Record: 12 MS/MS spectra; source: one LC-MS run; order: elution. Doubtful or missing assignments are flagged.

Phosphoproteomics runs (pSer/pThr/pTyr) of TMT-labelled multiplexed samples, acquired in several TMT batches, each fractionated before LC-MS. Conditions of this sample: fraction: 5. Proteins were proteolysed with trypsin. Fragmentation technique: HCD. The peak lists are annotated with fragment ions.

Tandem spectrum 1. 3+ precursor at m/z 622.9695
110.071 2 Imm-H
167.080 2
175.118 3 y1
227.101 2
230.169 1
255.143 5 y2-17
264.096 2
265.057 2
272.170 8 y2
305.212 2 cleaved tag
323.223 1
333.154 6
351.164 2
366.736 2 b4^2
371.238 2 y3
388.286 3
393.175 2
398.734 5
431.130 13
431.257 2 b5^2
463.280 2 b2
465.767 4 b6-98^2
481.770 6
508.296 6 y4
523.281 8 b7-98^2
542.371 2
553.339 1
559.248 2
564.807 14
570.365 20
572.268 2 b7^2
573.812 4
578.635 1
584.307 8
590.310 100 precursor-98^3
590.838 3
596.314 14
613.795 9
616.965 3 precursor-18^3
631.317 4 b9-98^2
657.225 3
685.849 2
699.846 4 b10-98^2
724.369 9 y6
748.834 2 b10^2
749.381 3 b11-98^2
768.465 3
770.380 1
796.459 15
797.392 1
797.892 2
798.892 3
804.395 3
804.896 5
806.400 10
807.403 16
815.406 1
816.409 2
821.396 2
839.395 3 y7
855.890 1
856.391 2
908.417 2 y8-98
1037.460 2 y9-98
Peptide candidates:
* [+304.2071]-GTLRES[+79.9663]DSEHVPR (confidence 99%)
Cleavage: one end was not made by the enzyme

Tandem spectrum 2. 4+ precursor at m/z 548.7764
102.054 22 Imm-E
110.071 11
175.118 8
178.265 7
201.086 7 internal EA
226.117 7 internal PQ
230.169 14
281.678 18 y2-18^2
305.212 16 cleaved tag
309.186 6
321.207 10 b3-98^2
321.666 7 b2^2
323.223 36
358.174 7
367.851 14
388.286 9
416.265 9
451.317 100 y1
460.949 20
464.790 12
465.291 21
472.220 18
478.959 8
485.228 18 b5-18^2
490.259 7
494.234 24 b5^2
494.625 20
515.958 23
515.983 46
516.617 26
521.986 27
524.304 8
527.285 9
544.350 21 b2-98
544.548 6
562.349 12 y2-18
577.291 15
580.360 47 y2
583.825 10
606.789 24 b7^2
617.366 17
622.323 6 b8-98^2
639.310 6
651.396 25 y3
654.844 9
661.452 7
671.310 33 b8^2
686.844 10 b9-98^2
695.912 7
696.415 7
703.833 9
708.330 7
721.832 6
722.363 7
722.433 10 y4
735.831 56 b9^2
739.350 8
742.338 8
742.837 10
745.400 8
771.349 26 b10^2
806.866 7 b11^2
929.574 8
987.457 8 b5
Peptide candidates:
* [+304.2071]-RT[+79.9663]PTM[+15.9949]PQEEAAEK[+304.2071] (confidence 98%)

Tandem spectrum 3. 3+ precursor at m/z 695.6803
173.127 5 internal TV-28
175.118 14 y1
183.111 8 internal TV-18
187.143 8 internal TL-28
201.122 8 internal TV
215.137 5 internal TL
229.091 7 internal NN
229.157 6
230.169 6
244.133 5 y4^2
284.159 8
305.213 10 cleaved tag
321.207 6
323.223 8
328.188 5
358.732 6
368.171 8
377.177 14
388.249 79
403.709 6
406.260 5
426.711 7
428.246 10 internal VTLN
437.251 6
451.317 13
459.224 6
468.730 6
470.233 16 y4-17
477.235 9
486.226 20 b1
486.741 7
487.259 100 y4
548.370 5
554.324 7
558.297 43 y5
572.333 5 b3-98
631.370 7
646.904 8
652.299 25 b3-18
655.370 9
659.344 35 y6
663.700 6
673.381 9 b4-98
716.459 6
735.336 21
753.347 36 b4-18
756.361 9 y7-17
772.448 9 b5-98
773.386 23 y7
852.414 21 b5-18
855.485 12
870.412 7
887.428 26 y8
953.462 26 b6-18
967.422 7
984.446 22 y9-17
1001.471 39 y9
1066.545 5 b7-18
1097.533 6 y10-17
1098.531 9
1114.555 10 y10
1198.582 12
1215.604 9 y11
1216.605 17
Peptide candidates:
* [+304.2071]-T[+79.9663]PSTVTLNNNTAPTNR (confidence 99%)

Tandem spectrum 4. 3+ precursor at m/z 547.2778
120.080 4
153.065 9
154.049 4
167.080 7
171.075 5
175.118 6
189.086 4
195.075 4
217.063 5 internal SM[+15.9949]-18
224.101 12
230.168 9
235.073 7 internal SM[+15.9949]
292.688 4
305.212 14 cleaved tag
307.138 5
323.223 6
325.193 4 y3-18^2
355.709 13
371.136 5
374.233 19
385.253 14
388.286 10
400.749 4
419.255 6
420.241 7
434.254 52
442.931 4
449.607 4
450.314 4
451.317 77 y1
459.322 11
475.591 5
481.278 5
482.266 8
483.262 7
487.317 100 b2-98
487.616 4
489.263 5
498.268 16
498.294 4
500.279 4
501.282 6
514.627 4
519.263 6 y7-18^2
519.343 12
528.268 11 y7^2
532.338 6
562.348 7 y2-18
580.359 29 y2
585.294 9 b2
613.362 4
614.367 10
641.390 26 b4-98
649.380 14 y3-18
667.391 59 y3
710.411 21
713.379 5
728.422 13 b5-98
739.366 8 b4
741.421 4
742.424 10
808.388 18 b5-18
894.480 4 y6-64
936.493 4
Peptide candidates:
* [+304.2071]-S[+79.9663]LPGSM[+15.9949]SEK[+304.2071] (confidence 99%)

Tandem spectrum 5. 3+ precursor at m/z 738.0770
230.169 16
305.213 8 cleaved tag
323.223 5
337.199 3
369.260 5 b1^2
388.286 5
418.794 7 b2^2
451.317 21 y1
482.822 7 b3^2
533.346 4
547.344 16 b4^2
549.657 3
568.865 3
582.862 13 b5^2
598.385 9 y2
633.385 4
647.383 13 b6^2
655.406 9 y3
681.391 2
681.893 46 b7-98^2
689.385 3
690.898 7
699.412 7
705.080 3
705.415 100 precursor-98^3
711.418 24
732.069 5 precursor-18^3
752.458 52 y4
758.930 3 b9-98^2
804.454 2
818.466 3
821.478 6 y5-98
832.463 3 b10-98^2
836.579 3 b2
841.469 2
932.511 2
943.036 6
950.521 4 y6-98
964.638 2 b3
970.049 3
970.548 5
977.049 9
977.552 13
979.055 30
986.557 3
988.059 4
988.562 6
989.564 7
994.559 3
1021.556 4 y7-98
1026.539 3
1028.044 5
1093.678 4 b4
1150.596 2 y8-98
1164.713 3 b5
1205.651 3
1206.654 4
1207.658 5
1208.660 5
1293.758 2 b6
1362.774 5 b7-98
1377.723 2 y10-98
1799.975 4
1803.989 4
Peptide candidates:
* [+304.2071]-K[+304.2071]VQEAES[+79.9663]PGFK[+304.2071] (confidence 99%)

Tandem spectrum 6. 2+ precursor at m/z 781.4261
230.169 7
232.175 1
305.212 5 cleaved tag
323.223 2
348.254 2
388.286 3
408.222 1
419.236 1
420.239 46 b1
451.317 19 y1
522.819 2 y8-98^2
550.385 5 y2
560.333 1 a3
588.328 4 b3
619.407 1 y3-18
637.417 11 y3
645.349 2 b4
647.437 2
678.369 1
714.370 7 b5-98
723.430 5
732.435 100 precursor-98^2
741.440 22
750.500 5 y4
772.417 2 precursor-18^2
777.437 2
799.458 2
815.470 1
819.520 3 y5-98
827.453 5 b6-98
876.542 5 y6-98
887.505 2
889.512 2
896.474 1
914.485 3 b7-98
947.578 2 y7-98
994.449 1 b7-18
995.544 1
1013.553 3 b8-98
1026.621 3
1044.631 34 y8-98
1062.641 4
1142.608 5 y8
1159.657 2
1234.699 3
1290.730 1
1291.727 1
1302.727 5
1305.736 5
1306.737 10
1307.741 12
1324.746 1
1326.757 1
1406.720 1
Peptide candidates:
* [+304.2071]-DPAGS[+79.9663]ISVK[+304.2071] (confidence 99%)

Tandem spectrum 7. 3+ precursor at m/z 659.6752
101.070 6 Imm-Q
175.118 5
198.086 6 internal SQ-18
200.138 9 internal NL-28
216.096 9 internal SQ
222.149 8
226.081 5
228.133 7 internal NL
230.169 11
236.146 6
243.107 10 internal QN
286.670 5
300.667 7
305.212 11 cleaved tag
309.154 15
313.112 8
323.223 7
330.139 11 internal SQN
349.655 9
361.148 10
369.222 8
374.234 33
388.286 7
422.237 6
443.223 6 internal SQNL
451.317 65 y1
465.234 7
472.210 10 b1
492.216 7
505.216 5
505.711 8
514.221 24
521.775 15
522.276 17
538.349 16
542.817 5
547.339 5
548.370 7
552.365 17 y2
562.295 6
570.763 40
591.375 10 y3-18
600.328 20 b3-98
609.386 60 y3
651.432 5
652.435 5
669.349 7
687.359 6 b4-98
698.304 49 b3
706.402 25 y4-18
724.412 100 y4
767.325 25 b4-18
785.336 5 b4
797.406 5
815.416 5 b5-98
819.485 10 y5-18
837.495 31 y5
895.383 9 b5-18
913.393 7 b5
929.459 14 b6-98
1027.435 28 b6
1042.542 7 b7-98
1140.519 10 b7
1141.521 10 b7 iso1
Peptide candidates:
* [+304.2071]-S[+79.9663]PESQNLIDGTK[+304.2071] (confidence 99%)

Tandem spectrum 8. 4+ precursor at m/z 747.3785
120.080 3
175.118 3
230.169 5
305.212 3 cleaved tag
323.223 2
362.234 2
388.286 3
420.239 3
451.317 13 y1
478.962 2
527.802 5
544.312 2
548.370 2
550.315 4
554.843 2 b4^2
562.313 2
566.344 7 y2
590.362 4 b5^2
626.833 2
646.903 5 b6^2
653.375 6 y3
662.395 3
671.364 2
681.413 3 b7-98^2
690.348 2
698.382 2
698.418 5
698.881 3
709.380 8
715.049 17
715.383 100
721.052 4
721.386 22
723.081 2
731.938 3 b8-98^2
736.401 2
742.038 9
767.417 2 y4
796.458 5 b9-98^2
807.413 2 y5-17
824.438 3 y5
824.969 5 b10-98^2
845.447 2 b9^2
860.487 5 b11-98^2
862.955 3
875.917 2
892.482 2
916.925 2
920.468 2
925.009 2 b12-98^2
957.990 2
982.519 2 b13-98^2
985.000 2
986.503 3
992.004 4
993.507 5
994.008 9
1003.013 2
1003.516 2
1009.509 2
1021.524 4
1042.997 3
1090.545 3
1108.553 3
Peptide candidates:
* [+304.2071]-K[+304.2071]LEEALS[+79.9663]TEGAEDTGNSDK[+304.2071] (confidence 90%)
* [+304.2071]-K[+304.2071]LEEALST[+79.9663]EGAEDTGNSDK[+304.2071] (confidence 5%)
The peaks do not settle the modification site.

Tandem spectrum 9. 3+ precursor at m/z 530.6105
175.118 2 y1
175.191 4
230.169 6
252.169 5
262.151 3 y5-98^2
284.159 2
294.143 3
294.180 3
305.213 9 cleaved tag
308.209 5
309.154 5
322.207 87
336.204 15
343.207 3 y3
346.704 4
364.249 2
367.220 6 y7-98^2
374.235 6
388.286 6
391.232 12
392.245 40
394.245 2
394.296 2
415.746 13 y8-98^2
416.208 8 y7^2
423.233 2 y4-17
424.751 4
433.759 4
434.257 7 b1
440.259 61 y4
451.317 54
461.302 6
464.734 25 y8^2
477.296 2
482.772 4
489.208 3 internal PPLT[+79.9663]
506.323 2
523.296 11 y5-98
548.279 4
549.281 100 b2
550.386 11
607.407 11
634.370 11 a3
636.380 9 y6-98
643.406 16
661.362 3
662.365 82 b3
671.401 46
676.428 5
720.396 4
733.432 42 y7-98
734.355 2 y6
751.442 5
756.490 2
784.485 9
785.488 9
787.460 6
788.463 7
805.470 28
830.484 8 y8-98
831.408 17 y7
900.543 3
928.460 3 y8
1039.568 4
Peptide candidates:
* [+304.2071]-EDLPPLT[+79.9663]PPAR (confidence 99%)

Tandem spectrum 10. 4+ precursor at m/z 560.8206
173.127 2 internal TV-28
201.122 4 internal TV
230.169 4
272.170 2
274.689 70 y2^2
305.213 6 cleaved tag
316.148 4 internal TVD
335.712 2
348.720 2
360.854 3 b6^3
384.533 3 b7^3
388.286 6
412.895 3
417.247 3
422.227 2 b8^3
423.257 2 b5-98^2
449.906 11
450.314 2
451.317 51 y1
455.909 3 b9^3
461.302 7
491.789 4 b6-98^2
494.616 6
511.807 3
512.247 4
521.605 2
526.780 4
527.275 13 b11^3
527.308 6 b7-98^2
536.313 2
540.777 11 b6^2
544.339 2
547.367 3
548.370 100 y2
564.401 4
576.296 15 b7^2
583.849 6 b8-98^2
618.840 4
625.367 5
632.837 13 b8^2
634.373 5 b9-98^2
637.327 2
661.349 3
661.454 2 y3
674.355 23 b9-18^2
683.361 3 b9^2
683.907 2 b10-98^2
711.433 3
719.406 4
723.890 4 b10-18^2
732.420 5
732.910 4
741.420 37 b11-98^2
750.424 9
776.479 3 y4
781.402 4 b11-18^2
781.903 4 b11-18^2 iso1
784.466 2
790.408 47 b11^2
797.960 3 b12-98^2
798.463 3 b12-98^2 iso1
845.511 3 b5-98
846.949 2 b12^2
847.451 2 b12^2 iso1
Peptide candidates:
* [+304.2071]-TRTS[+79.9663]LHALTVDLPK[+304.2071] (confidence 70%)
* [+304.2071]-TRT[+79.9663]SLHALTVDLPK[+304.2071] (confidence 15%)
* [+304.2071]-T[+79.9663]RTSLHALTVDLPK[+304.2071] (confidence 10%)
The peaks do not settle the modification site.

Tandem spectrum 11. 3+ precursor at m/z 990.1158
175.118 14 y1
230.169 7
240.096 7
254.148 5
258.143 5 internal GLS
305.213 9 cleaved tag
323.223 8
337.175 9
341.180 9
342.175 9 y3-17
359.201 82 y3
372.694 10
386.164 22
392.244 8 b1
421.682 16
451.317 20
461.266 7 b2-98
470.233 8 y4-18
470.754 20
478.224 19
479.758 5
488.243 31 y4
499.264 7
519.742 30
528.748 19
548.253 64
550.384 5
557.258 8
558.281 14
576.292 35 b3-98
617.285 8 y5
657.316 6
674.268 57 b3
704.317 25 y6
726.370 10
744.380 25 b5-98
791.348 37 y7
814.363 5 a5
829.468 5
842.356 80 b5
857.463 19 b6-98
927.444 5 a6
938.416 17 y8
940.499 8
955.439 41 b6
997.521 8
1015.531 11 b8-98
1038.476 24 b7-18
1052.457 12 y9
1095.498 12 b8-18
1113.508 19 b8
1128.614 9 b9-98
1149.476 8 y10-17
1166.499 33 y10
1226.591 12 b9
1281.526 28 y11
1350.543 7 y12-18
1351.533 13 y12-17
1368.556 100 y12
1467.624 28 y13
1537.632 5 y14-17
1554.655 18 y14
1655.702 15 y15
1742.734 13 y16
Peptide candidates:
* [+304.2071]-SS[+79.9663]DPALTGLSTSVSDNNFSSEEPSR (confidence 98%)

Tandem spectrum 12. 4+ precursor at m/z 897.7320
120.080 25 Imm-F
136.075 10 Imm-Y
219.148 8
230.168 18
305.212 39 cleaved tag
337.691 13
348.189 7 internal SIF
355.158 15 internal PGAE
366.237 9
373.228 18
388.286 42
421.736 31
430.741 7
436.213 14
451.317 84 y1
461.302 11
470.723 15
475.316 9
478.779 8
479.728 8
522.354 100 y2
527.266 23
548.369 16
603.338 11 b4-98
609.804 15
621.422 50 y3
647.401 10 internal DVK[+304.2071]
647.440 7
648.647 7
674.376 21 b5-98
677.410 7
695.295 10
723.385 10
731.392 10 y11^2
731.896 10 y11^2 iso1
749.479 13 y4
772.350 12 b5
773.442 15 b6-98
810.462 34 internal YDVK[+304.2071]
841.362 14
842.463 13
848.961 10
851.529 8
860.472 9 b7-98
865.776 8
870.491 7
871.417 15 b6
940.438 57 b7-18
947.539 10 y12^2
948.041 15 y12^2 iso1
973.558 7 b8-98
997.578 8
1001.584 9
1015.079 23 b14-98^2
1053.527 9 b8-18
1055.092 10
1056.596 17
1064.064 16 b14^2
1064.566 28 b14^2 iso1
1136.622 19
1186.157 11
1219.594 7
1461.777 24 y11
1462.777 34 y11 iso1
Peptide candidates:
* [+304.2071]-ATGS[+79.9663]AVSIFVYDVK[+304.2071]PGAEEQTQVAK[+304.2071] (confidence 50%)
* [+304.2071]-AT[+79.9663]GSAVSIFVYDVK[+304.2071]PGAEEQTQVAK[+304.2071] (confidence 35%)
The peaks do not settle the modification site.